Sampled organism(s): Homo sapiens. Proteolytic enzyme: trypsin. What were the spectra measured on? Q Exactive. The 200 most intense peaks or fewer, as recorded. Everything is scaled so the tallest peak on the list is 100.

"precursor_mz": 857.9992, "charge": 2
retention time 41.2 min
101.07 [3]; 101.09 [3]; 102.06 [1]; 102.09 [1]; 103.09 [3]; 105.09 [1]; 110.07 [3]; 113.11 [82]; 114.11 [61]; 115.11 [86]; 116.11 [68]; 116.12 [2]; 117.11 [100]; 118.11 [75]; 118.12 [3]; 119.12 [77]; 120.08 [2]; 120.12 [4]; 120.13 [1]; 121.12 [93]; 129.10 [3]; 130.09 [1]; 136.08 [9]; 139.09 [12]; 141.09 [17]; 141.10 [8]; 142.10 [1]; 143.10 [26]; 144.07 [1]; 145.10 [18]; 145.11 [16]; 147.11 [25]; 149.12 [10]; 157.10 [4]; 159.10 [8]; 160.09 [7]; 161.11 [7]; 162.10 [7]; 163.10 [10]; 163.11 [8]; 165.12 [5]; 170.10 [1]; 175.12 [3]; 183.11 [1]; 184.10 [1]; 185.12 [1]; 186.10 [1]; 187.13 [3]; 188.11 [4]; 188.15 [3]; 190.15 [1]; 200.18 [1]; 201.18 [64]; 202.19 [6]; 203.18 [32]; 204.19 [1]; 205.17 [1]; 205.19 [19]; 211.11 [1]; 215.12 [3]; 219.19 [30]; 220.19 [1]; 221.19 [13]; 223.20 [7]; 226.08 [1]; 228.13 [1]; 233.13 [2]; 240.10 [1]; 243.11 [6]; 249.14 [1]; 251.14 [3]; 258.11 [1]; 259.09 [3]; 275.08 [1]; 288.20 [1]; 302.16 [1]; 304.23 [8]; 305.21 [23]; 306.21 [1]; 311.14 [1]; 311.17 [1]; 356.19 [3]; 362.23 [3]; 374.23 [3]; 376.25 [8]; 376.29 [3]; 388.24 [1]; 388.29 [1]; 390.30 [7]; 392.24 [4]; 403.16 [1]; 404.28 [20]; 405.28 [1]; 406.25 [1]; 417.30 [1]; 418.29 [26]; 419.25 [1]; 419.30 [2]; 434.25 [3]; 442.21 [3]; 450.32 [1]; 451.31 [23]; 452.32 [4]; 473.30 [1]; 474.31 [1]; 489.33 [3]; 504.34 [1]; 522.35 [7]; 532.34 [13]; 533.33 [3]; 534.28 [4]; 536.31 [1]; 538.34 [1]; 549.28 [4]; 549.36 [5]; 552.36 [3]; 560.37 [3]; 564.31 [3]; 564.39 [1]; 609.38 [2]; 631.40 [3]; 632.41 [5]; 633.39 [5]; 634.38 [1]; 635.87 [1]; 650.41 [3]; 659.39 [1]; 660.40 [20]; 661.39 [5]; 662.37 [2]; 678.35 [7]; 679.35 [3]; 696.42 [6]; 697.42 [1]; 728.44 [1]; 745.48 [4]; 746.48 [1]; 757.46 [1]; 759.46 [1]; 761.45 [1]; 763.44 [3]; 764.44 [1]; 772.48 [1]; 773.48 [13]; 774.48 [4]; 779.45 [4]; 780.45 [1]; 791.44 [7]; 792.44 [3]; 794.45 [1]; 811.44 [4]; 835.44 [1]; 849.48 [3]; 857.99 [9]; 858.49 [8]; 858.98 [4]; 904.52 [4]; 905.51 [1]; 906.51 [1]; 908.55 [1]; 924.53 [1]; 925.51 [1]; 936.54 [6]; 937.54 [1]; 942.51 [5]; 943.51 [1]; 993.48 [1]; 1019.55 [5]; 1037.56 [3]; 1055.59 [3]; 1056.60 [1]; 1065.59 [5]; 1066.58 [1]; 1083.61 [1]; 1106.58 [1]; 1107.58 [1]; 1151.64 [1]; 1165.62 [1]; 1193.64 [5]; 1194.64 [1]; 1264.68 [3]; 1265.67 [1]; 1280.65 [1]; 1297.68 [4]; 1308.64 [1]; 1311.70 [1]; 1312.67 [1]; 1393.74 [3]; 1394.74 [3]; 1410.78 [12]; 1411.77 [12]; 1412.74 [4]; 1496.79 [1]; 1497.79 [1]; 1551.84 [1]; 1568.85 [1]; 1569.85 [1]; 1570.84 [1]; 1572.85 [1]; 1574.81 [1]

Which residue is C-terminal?
K, lysine.

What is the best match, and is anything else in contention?
[iTRAQ8plex]-INQLYEQAK[iTRAQ8plex]
Reliability: 99%

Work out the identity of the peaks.
101.07 imm. Q, 102.06 imm. E, 113.11 tag reporter, 114.11 tag reporter, 115.11 tag reporter, 116.11 tag reporter, 116.12 tag reporter, 117.11 tag reporter, 118.11 tag reporter, 118.12 tag reporter, 119.12 tag reporter, 120.12 tag reporter, 121.12 tag reporter, 136.08 imm. Y, 305.21 whole tag, 306.21 whole tag M+1, 356.19 internal-NQL, 390.30 a1, 418.29 b1, 419.30 b1 M+1, 451.31 y1, 452.32 y1 M+1, 504.34 a2, 522.35 y2, 532.34 b2, 632.41 a3, 633.39 y3-NH3, 650.41 y3, 660.40 b3, 661.39 b3 M+1, 745.48 a4, 746.48 a4 M+1, 761.45 y4-H2O, 773.48 b4, 779.45 y4, 780.45 y4 M+1, 849.48 p-NH3++, 857.99 p++, 858.49 p++ M+1, 908.55 a5, 936.54 b5, 937.54 b5 M+1, 942.51 y5, 943.51 y5 M+1, 1055.59 y6, 1056.60 y6 M+1, 1065.59 b6, 1193.64 b7, 1194.64 b7 M+1, 1264.68 b8, 1280.65 y8-NH3, 1297.68 y8
Likely interfering peptide: [iTRAQ8plex]-ALAAAGYDVEK[iTRAQ8plex], 2+, precursor 858.49. Ions: 489.33 b2, 560.37 b3, 631.40 b4, 759.46 b6, 794.45 y4, 1265.67 b10